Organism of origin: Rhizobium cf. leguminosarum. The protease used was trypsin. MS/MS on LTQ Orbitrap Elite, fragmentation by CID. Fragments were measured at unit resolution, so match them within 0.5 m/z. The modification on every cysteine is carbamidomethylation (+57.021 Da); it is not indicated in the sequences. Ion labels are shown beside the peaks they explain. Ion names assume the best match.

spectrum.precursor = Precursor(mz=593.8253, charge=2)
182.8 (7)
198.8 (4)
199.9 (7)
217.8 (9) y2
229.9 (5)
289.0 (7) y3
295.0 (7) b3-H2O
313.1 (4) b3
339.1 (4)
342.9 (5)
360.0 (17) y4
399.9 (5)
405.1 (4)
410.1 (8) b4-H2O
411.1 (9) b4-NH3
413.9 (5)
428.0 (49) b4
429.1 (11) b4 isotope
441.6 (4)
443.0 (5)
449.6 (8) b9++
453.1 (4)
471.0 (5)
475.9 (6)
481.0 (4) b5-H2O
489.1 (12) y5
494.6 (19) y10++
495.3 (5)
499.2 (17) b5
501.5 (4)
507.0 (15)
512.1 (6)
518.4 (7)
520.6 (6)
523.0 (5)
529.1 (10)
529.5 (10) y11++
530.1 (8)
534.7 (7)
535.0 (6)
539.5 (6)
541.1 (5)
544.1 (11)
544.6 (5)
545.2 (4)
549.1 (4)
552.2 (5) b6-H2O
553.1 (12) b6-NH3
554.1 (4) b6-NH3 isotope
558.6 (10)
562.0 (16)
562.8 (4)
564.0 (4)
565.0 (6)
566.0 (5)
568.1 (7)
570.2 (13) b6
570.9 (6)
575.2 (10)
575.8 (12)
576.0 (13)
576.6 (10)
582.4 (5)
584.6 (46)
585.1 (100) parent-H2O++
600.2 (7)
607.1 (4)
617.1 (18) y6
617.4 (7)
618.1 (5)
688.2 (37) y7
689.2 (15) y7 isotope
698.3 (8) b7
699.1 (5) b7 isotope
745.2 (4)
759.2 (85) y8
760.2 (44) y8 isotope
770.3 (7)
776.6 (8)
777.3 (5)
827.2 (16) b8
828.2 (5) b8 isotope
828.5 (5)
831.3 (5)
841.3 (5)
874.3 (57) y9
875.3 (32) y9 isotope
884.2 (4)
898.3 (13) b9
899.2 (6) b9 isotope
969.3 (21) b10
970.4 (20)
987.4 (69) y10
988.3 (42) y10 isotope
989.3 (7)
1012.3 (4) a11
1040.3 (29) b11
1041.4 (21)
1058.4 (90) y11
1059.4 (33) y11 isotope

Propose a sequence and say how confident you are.
KALDAAQEAAAK
Reliability: 99%

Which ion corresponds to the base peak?
m/z 585.1 represents parent-H2O++, namely the whole peptide after loss of water.

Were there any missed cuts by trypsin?
Cleavage was missed after K1, for a total of 1.